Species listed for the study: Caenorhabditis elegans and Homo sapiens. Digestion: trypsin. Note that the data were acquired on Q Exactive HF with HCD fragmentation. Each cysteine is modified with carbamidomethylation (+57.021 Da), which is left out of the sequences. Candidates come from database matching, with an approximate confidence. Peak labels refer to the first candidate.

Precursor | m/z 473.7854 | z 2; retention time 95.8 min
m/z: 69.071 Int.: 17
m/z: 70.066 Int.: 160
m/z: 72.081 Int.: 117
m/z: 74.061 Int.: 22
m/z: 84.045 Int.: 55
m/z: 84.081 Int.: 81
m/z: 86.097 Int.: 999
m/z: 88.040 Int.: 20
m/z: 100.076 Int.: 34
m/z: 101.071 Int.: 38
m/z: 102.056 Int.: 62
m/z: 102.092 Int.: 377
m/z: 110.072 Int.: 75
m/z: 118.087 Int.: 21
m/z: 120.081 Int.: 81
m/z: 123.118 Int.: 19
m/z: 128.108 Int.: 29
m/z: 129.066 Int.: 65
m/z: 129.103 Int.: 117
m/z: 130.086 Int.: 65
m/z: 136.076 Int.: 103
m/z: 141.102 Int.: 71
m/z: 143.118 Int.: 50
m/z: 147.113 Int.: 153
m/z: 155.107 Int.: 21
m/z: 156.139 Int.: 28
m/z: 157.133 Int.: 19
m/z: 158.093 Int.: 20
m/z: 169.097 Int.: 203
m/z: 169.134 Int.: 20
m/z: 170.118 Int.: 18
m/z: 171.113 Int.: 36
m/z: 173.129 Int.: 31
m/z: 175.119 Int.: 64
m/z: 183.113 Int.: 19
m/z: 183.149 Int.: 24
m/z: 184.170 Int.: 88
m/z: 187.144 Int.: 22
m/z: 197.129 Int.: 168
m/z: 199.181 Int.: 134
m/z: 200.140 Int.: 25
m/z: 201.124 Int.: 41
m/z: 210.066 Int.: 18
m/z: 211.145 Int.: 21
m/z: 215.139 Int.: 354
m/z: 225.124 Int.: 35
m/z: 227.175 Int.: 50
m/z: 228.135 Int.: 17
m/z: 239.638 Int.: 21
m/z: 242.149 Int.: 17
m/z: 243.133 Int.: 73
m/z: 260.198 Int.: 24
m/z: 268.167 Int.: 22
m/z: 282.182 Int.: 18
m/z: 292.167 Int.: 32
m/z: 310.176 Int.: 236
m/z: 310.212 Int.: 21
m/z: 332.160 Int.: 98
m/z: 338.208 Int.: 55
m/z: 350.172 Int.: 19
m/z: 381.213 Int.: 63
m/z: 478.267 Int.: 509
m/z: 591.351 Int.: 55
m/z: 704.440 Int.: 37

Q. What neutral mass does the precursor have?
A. With 1.00728 as the proton mass, (m/z − 1.00728) × 2 = 945.556 Da.

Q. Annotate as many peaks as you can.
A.
86.097 → imm L/I
478.267 → y4+
215.139 → a2+
310.176 → y2+
169.097 → int. PA
70.066 → imm P
147.113 → y1+
199.181 → int. IL-CO
129.103 → y1-H2O+
136.076 → imm Y
332.160 → int. PAY
84.081 → imm K-NH3
243.133 → b2+
141.102 → int. PA-CO
130.086 → y1-NH3+
381.213 → y3+
102.056 → a1+
338.208 → b3-H2O+
591.351 → y5+
84.045 → imm E-H2O
227.175 → int. IL
704.440 → y6+
225.124 → b2-H2O+
292.167 → y2-H2O+
183.149 → int. IP-CO
239.638 → y4++
211.145 → int. IP
282.182 → int. IPA

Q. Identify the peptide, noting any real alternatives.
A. EILIPAYK (prob. 99%)

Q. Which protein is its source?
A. Probable ATP-citrate synthase (acly-1, P53585, Caenorhabditis elegans), residues 547 to 554 (not unique: other genes encoding it, 1).

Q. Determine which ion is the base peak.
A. m/z 86.097 is due to imm L/I, that is, the immonium ion of leucine or isoleucine.